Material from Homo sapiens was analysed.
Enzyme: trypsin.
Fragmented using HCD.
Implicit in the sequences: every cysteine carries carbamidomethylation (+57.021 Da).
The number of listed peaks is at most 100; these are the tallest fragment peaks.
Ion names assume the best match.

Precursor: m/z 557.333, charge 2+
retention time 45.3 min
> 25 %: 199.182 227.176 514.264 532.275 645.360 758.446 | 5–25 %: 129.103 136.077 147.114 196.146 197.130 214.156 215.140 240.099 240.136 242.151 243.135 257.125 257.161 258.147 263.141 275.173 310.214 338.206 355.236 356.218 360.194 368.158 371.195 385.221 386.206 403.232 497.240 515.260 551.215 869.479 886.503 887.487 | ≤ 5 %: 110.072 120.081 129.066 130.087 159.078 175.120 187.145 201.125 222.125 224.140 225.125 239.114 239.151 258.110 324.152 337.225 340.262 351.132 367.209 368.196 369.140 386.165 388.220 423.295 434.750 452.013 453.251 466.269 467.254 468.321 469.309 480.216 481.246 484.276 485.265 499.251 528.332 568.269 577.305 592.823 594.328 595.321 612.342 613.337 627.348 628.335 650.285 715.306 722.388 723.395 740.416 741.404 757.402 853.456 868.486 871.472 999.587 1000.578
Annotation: 147.114 [y1 +K]; 275.173 [y2 +Q]; 403.232 [y3 +Q]; 532.275 [y4 +E]; 645.360 [y5 +I]; 758.446 [y6 +L]; 886.503 [y7 +Q]; 999.587 [y8 +L]; 227.176 [b2 +LL]; 355.236 [b3 +Q]; 468.321 [b4 +L]; 129.103 [y1-H2O]; 130.087 [y1-NH3]; 257.161 [y2-H2O]; 258.147 [y2-NH3]; 385.221 [y3-H2O]; 386.206 [y3-NH3]; 514.264 [y4-H2O]; 627.348 [y5-H2O]; 628.335 [y5-NH3]; 868.486 [y7-H2O]; 869.479 [y7-NH3]; 434.750 [y7-H2O++]; 337.225 [b3-H2O]; 338.206 [b3-NH3]; 199.182 [a2]; 214.156 [internal LQ-CO]; 215.140 [internal IE-CO]; 225.125 [internal IE-H2O]; 240.099 [internal EQ-H2O]; 242.151 [internal LQ]; 243.135 [internal IE]; 257.125 [internal QQ]; 258.110 [internal EQ]; 356.218 [internal LIE]; 371.195 [internal IEQ]; 484.276 [internal QLIE]; 499.251 [internal IEQQ]
Peptide: LLQLIEQQK at M+1
Confidence: 70%
Lower-ranked matches: LLQ[+0.9840]LIEQQK 20%
The 1 Da shift has two readings: isotope or deamidation.
Observed mass: 1112.651 Da (M+1 peak)